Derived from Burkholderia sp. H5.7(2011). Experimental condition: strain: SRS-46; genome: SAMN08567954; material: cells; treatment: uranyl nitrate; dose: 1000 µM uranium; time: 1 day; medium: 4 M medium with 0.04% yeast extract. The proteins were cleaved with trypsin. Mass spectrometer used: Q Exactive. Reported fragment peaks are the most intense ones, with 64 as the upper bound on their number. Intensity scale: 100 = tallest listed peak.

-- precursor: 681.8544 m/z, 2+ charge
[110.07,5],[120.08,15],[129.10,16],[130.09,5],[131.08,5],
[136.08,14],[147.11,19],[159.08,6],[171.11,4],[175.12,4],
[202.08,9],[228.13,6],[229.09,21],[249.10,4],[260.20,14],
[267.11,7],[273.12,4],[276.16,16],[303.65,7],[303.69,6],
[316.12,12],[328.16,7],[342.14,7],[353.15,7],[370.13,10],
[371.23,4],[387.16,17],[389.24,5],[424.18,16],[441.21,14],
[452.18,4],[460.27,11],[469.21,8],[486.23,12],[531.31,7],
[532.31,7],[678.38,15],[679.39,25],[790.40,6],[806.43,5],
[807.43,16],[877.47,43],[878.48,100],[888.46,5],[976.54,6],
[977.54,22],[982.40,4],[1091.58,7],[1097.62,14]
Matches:
#1 ASNNVAQFAAELK - firm
Elemental formula: C59H95N17O20 | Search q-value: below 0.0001
Fragment ions:
147.11 → y1
260.20 → y2
389.24 → y3
460.27 → y4
531.31 → y5
678.38 → y6
806.43 → y7
877.47 → y8
976.54 → y9
159.08 → b2
273.12 → b3
387.16 → b4
486.23 → b5
129.10 → y1-H2O
130.09 → y1-NH3
371.23 → y3-H2O
370.13 → b4-NH3
469.21 → b5-NH3
131.08 → a2
316.12 → int. SNN
328.16 → int. NNV
120.08 → imm F